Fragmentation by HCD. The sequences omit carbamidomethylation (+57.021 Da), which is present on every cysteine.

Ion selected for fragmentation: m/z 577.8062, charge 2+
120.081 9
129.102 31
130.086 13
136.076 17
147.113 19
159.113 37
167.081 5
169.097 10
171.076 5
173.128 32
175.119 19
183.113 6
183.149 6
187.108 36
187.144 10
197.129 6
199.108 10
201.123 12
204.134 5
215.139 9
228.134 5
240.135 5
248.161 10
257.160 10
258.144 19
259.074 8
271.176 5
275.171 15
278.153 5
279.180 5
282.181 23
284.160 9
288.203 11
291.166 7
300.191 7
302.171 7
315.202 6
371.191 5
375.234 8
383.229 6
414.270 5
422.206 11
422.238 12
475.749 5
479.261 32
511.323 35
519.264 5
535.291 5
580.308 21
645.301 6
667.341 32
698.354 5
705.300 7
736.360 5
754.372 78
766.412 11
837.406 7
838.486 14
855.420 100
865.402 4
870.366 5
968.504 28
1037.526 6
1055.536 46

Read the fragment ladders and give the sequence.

Precursor m/z 577.8062 at 2+ works out to 1153.598 Da neutral mass.

Here is the y series, read from the C-terminus and starting from water plus a proton (19.018):
y1 147.113: +128.095 = K
y2 275.171: +128.058 = Q
y3 422.238: +147.067 = F
y4 479.261: +57.023 = G
y5 580.308: +101.047 = T
y6 667.341: +87.033 = S
y7 754.372: +87.031 = S
y8 855.420: +101.048 = T
y9 968.504: +113.084 = L/I
y10 1055.536: +87.032 = S
Gap between the last y ion and the whole peptide (MH+): 99.07 = V

Series: b; read from: N-terminus; start: a proton (1.007):
b2 187.108: +186.101 = a gap consistent with S + V
b3 300.191: +113.083 = L/I

With a calculated mass of 1153.598 Da, VSLTSSTGFQK is the matched peptide. The ladders do not distinguish L from I.

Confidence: 0.99
Annotation:
* 147.113 = y1+
* 275.171 = y2+
* 422.238 = y3+
* 479.261 = y4+
* 580.308 = y5+
* 667.341 = y6+
* 754.372 = y7+
* 855.420 = y8+
* 968.504 = y9+
* 1055.536 = y10+
* 187.108 = b2+
* 300.191 = b3+
* 129.102 = y1-H2O+
* 130.086 = y1-NH3+
* 257.160 = y2-H2O+
* 258.144 = y2-NH3+
* 736.360 = y7-H2O+
* 837.406 = y8-H2O+
* 475.749 = y9-H2O++
* 1037.526 = y10-H2O+
* 519.264 = y10-H2O++
* 169.097 = b2-H2O+
* 282.181 = b3-H2O+
* 383.229 = b4-H2O+
* 159.113 = a2+
* 173.128 = int. SL-CO
* 183.113 = int. SL-H2O
* 187.144 = int. LT-CO
* 197.129 = int. LT-H2O
* 201.123 = int. SL
* 215.139 = int. LT
* 284.160 = int. SLT-H2O
* 302.171 = int. SLT
* 120.081 = imm. F